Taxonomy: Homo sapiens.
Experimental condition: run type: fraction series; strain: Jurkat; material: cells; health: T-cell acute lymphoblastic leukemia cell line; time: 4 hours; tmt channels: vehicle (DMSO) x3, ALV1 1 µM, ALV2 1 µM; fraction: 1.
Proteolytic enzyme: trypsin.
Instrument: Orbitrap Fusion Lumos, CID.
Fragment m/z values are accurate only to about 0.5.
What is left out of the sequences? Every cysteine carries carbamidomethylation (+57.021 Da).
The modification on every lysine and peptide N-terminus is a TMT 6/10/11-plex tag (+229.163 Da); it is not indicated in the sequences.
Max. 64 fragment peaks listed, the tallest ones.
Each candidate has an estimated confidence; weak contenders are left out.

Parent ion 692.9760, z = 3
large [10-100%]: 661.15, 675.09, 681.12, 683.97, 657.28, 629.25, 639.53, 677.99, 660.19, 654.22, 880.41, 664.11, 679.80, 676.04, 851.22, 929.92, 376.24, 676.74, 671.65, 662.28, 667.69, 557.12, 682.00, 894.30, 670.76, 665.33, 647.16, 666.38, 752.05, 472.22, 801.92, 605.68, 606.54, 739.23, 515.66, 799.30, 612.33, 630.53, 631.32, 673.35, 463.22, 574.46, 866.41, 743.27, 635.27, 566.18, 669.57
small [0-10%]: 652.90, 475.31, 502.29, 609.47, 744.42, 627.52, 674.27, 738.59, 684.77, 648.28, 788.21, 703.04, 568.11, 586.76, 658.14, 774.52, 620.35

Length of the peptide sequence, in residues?
Number of residues: 16.

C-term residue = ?
Arginine, symbol R.

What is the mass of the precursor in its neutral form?
The value is 2075.906 Da, the product of (m/z − 1.00728) and 3.

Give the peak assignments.
y4+ = 502.29; y7+ +TPV = 799.30; b8++ = 566.18

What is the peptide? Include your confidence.
DDSHCGETFTPVPDDR
Confidence: 90%
Runners-up: nothing close

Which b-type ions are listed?
b8.

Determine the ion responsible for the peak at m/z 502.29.
m/z 502.29, ion y4+, the last 4 residues (PDDR), charge 1+.

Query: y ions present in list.
y4 and y7.